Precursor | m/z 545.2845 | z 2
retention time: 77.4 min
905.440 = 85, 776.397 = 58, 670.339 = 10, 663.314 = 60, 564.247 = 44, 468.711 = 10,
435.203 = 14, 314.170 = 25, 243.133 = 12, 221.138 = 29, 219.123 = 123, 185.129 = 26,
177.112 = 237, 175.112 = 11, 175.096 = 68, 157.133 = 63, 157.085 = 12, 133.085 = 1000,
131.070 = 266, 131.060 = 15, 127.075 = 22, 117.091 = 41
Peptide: ALELVEEMR [99%]
Modifications: none
Chemical formula: C46H80N12O16S
Share of listed intensity explained: 17%
Cleavages seen: 5 of 8
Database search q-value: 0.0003
Residues whose order the peaks leave open: A1-L2, E7-R9
Explained peaks: a2 (157.133), b2 (185.129), b3 (314.170), y3 (435.203), y4 (564.247), y5 (663.314), y6 (776.397), y7 (905.440)

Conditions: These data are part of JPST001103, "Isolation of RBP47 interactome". The analysed material came from Arabidopsis thaliana. Sample conditions: material: leaf; extract: anti-GFP immunoprecipitate, on-bead tryptic digest. The digest was prepared with trypsin. Measured on LTQ Orbitrap.